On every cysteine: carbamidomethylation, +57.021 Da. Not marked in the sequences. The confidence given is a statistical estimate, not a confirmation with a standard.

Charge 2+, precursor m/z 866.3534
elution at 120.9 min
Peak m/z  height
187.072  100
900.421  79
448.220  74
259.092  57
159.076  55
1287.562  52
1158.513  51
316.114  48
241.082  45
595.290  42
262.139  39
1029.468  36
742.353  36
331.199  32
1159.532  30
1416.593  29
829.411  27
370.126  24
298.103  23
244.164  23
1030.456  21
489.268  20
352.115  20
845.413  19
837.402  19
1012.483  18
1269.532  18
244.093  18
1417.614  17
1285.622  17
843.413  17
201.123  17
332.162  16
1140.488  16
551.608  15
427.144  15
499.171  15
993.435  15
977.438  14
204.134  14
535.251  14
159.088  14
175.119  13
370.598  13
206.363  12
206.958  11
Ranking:
#1 GEEEEEEGTFFWDK (prob. 99%)
Modifications: none
Elemental formula: C77H102N16O30
Share of listed intensity explained: 63%
Source protein: Uncharacterized lipoprotein aq_1262 (aq_1262, O67301)
Protein positions: 318-331
Protein's organism: Aquifex aeolicus
Peptide ends: one end was not made by the enzyme
Ion assignments: {"y2": 262.139, "y3": 448.220, "y4": 595.290, "y5": 742.353, "y6": 843.413, "y7": 900.421, "y8": 1029.468, "y9": 1158.513, "y10": 1287.562, "y11": 1416.593, "b2": 187.072, "b3": 316.114, "y9-H2O": 1140.488, "y10-H2O": 1269.532, "b3-H2O": 298.103, "b4-H2O": 427.144, "a2": 159.076, "int EE-H2O": 241.082, "int EE": 259.092}

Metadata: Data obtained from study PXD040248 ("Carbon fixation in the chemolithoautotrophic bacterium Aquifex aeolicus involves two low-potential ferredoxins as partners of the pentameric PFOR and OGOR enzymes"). The sample analysed here came from Aquifex aeolicus. Experimental condition: strain: VF5; material: cells; medium: SME mineral medium with thiosulfate under H2/CO2; time: late exponential phase; extract: total protein extract (5% SDS), S-Trap digestion. Cleaved with trypsin. The peptide ions were fragmented by HCD; the mass spectrometer was Q Exactive.